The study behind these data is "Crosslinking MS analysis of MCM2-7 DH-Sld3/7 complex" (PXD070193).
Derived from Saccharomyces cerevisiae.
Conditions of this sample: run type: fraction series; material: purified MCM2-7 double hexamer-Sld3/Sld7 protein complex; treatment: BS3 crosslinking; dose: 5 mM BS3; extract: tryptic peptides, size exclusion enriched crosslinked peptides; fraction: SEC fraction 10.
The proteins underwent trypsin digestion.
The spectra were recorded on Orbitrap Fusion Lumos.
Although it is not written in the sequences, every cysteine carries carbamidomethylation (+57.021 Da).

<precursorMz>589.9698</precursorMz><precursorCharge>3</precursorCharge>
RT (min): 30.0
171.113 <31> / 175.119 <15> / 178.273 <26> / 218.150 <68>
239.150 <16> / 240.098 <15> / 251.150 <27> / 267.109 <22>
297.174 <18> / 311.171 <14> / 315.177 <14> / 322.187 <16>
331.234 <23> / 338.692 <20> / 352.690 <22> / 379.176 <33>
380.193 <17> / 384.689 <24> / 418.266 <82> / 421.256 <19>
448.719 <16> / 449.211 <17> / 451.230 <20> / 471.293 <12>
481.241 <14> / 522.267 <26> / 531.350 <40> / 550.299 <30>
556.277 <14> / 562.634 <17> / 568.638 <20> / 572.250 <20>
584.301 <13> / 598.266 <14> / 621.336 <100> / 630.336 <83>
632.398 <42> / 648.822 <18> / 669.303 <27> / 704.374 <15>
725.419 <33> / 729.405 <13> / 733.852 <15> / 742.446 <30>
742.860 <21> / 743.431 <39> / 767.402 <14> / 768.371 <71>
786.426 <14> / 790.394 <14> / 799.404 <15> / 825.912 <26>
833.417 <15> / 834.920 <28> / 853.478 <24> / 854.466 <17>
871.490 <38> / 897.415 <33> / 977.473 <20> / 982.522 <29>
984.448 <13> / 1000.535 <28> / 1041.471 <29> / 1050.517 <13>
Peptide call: VAIHEAM[Oxidation]EQQ[Ammonia-loss]TISIAK
Certainty: 55%
Next best: VAIHEAM[Oxidation]EQ[Ammonia-loss]QTISIAK [20%]
Assigned peaks for the first candidate:
  171.11 b2
  218.15 y2
  240.10 QQ[Ammonia-loss] internal
  251.15 IH internal
  267.11 HE internal
  311.17 b6^2
  322.19 AIH internal
  331.23 y3
  380.19 IHE internal
  384.69 b7^2
  418.27 y4
  421.26 b4
  449.21 b8^2
  451.23 AIHE internal
  531.35 y5
  550.30 b5
  568.64 parent-CH4SO^3
  584.30 parent-NH3^3
  621.34 b6
  632.40 y6
  704.37 b7-CH4SO
  725.42 y7-H2O
  733.85 y13-H2O^2
  742.86 y13^2
  743.43 y7
  767.40 y14-CH4SO^2
  768.37 b7
  790.39 y14-H2O^2
  799.40 y14^2
  825.91 y15-H2O^2
  833.42 b8-CH4SO
  834.92 y15^2
  853.48 y8-H2O
  854.47 y8-NH3
  871.49 y8
  897.42 b8
  982.52 y9-H2O
  1000.54 y9